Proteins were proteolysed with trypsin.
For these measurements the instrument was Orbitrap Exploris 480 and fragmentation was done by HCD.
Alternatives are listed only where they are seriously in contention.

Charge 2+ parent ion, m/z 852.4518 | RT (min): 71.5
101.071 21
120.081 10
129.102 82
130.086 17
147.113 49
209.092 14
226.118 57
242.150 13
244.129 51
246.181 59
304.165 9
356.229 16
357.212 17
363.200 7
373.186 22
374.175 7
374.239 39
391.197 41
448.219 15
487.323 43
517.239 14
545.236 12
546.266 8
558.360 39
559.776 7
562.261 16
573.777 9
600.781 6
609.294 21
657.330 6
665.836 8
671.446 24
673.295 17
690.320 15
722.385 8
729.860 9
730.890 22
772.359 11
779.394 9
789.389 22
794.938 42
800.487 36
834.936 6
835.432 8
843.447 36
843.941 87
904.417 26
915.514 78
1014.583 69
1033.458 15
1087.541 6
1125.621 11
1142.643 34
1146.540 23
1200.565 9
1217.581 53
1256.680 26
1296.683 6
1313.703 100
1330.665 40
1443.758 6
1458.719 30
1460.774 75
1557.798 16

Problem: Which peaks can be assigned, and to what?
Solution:
y12	1313.70
p-NH3++	843.94
y1-H2O	129.10
y8	915.51
y13	1460.77
y9	1014.58
y2	246.18
b2-H2O	226.12
b11	1217.58
b2	244.13
y1	147.11
y4	487.32
y14++	794.94
b3	391.20
b12	1330.67
y5	558.36
y3	374.24
y7	800.49
p-H2O++	843.45
y10	1142.64
b13	1458.72
b8	904.42
y11	1256.68
y6	671.45
b10	1146.54
b7	789.39
b3-H2O	373.19
y13++	730.89
b11++	609.29
Imm-Q	101.07
y1-NH3	130.09
y3-NH3	357.21
b6-NH3	673.30
b5	562.26
b14	1557.80
y3-H2O	356.23
b4	448.22
b6	690.32
b9	1033.46
internal LQ	242.15
b5-NH3	545.24
y10-NH3	1125.62
b7-NH3	772.36
Imm-F	120.08
b13++	729.86
b14++	779.39
b10++	573.78
b12++	665.84
a3	363.20
b3-NH3	374.18
b11-NH3++	600.78
y13-NH3	1443.76
y12-NH3	1296.68

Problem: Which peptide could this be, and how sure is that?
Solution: DKFGNQVDELALQVK
Assignment confidence: 99%

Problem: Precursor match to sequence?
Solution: The error is 0.0 ppm relative to the theoretical m/z of 852.4518.

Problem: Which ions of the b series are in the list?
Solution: b2, b3, b4, b5, b6, b7, b8, b9, b10, b11, b12, b13 and b14.

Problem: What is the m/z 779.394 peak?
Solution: The signal at m/z 779.394 is annotated b14++: the first 14 residues (DKFGNQVDELALQV), charge 2+.

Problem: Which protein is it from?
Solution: Uncharacterized protein (DWZ95_11715, A0A3E4KTU7, Bacteroides intestinalis), residues 342 to 356 (not unique: other genes encoding it, 1).